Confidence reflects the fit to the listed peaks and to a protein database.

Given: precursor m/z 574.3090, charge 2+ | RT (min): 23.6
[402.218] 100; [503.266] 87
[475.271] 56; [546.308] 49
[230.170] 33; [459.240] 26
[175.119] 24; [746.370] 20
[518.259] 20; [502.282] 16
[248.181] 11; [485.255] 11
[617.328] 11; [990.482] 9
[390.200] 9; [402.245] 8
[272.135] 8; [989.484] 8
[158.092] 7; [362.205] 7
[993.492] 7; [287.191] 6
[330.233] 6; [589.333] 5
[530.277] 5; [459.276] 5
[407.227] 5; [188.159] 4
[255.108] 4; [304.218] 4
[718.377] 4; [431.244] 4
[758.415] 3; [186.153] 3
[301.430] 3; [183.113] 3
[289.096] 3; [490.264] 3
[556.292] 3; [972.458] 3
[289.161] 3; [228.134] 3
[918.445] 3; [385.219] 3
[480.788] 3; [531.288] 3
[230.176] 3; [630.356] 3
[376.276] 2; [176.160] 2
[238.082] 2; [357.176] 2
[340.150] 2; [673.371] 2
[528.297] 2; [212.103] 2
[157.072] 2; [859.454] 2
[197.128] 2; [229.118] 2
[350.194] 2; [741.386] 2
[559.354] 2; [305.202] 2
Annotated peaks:
175.119 → y1
289.161 → y2
402.245 → y3
531.288 → y4
630.356 → y5
758.415 → y6
390.200 → b1
518.259 → b2
617.328 → b3
746.370 → b4
859.454 → b5
158.092 → y1-NH3
272.135 → y2-NH3
385.219 → y3-NH3
741.386 → y6-NH3
362.205 → a1
490.264 → a2
589.333 → a3
718.377 → a4
357.176 → int(QVE)
230.170 → intact tag
First choice: [TMT6plex]-C[Carbamidomethyl]QVELNR
Est. probability: 0.99
Formula: C44[13C]4H83N14[15N]O15S | Calculated monoisotopic mass: 1146.6018 Da | Error: +1.4 ppm | Matched intensity: 27% | Cleavages seen: 6 of 6 | Taxon: Mus musculus

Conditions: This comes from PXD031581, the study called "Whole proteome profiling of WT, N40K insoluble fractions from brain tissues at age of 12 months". Organism: Mus musculus. The sample: run type: fraction series; material: hippocampus; time: 12 months of age; extract: RIPA-insoluble fraction (8 M urea, 2% SDS); tmt mix: wild type and N40K transgenic; fraction: 29. Proteolysis: trypsin. Fragmentation: HCD; instrument: Q Exactive HF.